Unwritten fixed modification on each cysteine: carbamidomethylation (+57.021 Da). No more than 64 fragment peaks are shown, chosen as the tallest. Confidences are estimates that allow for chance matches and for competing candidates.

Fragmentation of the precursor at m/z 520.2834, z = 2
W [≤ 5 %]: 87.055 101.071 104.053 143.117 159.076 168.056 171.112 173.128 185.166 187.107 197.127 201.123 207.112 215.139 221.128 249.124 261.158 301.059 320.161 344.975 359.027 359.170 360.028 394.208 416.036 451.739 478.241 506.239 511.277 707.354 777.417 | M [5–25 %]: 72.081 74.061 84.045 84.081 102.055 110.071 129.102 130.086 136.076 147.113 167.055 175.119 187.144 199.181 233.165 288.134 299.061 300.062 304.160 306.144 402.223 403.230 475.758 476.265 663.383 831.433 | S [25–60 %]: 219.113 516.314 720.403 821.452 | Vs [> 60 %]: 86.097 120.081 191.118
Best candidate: AFTGFIVER (confident, 99%)
Error: +2.3 ppm; Bond coverage: 7 of 8; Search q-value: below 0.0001; Protein match: Medium-chain specific acyl-CoA dehydrogenase, mitochondrial (100114108, A0A7M7QWU1); Protein positions: 208-216; Protein's organism: Nasonia vitripennis; Observed mass: 1038.552 Da
Peak assignments: 175.119: y1; 304.160: y2; 403.230: y3; 516.314: y4; 663.383: y5; 720.403: y6; 821.452: y7; 219.113: b2; 320.161: b3; 402.223: y7-H2O++; 475.758: y8-H2O++; 359.170: b4-H2O; 506.239: b5-H2O; 191.118: a2; 511.277: parent-H2O++; 159.076: TG internal; 221.128: FT-CO internal; 233.165: FI-CO internal; 249.124: FT internal; 261.158: FI internal; 288.134: FTG-H2O internal; 306.144: FTG internal; 72.081: imm(V); 74.061: imm(T); 84.045: imm(E-H2O); 86.097: imm(L/I); 102.055: imm(E); 120.081: imm(F)

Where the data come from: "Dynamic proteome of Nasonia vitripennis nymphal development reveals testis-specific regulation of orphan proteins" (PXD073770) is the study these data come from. The sample was sourced from Nasonia vitripennis. The digesting enzyme was trypsin. Instrument of acquisition: Q Exactive HF.